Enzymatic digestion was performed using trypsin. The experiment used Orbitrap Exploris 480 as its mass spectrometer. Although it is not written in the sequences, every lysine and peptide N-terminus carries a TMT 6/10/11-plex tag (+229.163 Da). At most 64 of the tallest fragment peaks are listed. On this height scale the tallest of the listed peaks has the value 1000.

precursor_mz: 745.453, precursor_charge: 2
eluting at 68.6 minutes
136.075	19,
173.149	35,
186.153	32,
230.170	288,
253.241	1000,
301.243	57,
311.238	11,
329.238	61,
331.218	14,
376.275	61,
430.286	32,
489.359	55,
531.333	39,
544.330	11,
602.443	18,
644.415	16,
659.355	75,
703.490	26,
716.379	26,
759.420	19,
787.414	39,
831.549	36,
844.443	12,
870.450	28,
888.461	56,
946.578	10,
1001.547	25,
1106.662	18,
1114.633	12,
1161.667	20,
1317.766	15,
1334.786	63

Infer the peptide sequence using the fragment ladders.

Precursor m/z 745.453 at 2+ works out to 1488.891 Da neutral mass.

Take water plus a proton (19.018) as the start and read the y series from the C-terminus:
y1 376.275: +357.257 = K(+229.16)
y2 489.359: +113.084 = L/I
y3 602.443: +113.084 = L/I
y4 703.490: +101.047 = T
y 831.549: +128.059 = a gap, perhaps Q, or A + G
y 946.578: +115.029 = D
Beyond the last y ion, up to the whole peptide (MH+): 543.32 = a gap, perhaps Q + W, after taking off the terminal +229.16

From a start of one proton (1.007), the b ions read from the N-terminal end:
b2 430.286: +429.279 = a gap, perhaps L/I + S, or T + V, after taking off the terminal +229.16
b3 544.330: +114.044 = N
b4 659.355: +115.025 = D
b5 716.379: +57.024 = G
b6 787.414: +71.035 = A
b7 888.461: +101.047 = T
b8 1001.547: +113.086 = L/I
b9 1114.633: +113.086 = L/I
Remainder from the last b ion to MH+ minus water: 357.26 = K(+229.16)

That gives <gap 429.279>NDGATLLK; these steps do not settle the rest. L is written for L/I.

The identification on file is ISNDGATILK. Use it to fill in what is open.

Gap 429.279 -> (tmt)-IS (429.279)
Whole peptide: calculated 1488.892 Da, measured 1488.891.

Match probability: 99%
Labelled peaks: 230.170 -> cleaved tag, 659.355 -> b4, 376.275 -> y1, 888.461 -> b7, 489.359 -> y2, 787.414 -> b6, 831.549 -> y6, 430.286 -> b2, 870.450 -> b7-H2O, 703.490 -> y4, 716.379 -> b5, 1001.547 -> b8, 759.420 -> a6, 602.443 -> y3, 1114.633 -> b9, 544.330 -> b3, 946.578 -> y7